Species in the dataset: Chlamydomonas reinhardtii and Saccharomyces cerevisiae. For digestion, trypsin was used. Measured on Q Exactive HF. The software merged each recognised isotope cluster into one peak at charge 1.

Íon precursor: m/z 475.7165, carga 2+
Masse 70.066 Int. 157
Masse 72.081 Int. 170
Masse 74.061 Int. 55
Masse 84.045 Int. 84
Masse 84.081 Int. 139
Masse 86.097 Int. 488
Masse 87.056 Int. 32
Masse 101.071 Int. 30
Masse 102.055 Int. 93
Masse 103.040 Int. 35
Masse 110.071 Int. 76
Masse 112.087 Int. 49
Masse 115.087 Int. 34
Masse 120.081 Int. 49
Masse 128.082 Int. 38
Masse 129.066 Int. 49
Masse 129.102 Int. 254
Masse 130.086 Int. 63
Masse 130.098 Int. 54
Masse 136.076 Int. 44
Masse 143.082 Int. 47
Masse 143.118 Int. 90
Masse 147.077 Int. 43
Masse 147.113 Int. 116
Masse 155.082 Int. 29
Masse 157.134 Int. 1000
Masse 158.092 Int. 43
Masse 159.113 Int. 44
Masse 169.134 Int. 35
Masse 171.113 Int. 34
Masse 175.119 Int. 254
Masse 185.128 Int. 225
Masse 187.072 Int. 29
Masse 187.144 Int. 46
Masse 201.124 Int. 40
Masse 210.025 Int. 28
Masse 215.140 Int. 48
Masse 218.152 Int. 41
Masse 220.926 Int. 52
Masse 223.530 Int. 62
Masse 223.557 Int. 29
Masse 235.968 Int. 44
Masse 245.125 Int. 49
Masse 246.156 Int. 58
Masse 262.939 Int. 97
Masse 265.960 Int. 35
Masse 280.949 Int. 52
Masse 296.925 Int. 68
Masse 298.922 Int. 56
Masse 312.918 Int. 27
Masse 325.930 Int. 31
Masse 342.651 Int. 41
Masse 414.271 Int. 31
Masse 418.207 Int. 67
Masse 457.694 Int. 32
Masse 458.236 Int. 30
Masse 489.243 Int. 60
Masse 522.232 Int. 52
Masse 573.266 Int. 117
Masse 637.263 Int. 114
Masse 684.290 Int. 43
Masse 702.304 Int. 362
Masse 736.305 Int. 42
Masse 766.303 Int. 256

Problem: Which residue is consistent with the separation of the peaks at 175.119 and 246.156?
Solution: The difference is 71.037, which corresponds to alanine (A), residue mass 71.037.

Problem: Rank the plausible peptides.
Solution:
#1 AIEDEM[Oxidation]AR (high, 99%)

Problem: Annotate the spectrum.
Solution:
84.045  imm(E-H2O)
86.097  imm(L/I)
102.055  imm(E)
112.087  imm(R-NH3)
157.134  a2
158.092  y1-NH3
175.119  y1
185.128  b2
246.156  y2
458.236  y4-CH4SO
522.232  y4
573.266  y5-CH4SO
637.263  y5
702.304  y6-CH4SO
766.303  y6